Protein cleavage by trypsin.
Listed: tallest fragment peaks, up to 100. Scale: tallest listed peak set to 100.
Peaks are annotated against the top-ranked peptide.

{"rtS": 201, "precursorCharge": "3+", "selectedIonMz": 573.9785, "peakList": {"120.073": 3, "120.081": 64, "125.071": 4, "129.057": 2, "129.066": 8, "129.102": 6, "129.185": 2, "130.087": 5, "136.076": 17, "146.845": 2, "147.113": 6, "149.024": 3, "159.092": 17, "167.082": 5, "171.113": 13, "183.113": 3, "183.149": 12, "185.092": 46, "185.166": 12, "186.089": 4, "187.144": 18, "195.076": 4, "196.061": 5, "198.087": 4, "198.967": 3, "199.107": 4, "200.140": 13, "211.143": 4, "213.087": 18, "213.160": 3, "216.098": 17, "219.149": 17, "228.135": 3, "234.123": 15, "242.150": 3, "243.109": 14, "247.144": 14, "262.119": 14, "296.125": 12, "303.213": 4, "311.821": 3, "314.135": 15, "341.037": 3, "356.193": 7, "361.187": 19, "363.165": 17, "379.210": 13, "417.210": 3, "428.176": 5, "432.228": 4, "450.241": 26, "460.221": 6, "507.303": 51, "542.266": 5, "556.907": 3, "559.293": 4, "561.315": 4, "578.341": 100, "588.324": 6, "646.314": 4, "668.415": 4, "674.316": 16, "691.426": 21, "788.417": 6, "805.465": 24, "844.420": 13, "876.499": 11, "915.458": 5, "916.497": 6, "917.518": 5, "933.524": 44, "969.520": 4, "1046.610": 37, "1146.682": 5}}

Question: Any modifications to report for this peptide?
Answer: None to report.

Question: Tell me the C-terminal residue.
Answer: K, that is, lysine.

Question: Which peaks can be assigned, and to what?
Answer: y1 147.113, y2 303.213, y4 507.303, y5 578.341, y6 691.426, y7 805.465, y8 876.499, y9 933.524, y10 1046.610, b2 213.087, b3 314.135, b4 428.176, b6 674.316, b8 844.420, b9 915.458, y1-H2O 129.102, y1-NH3 130.087, y5-NH3 561.315, y9-NH3 916.497, b2-H2O 195.076, b3-H2O 296.125, a2 185.092, a6 646.314, GA internal 129.066, LG internal 171.113, VL-CO internal 185.166, AN internal 186.089, TN-H2O internal 198.087, PT internal 199.107, NI-CO internal 200.140, VL internal 213.160, TN internal 216.098, FV-CO internal 219.149, NI internal 228.135, NF-CO internal 234.123, LGA internal 242.150, GAN internal 243.109, FV internal 247.144, NF internal 262.119, LGAN internal 356.193, NFV internal 361.187, TNF internal 363.165, AGFR internal 432.228, PTNF internal 460.221, PTNFV internal 559.293, imm. F 120.081

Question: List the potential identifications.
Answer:
* DPTNFVLGANIAGFRK (confidence 99%)